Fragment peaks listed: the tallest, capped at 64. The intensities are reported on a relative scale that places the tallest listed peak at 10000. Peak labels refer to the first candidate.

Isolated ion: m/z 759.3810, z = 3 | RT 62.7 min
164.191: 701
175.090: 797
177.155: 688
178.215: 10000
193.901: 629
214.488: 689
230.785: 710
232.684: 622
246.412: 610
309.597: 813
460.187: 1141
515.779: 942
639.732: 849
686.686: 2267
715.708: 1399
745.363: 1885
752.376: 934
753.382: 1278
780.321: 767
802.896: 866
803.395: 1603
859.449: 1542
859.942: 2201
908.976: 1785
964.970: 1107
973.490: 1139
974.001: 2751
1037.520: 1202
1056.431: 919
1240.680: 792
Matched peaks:
745.363  y6
752.376  y11++
802.896  y12++ +T
859.449  y13++ +L
908.976  y14++ +V
973.490  y15++ +E
1037.520  y16++ +Q
460.187  b4
964.970  y15-NH3++
175.090  a2
753.382  precursor-H2O+++
803.395  y12++ M+1
Candidates, best first:
1. MAQEVLTHLK[+114.0429]EHPDAWTR (confidence 90%)
Chemical formula: C99H154N30O30S; Calculated mass: 2275.1168 Da; Precursor mass error: +1.9 ppm; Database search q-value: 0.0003; Protein's organism: Homo sapiens; Residues the ladder does not order: M1-A2, H8-H12, P13-R18

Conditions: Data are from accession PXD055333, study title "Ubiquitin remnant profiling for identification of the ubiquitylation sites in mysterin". Sample from Homo sapiens. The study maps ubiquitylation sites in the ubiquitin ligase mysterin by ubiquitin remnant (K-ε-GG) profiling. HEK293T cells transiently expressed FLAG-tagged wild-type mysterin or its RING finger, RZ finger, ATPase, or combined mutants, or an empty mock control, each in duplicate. Sample details: strain: HEK293T; material: cells; extract: K-ε-GG ubiquitin remnant peptide enrichment. Protein cleavage by trypsin. Run on Orbitrap Fusion Lumos, fragmented with HCD.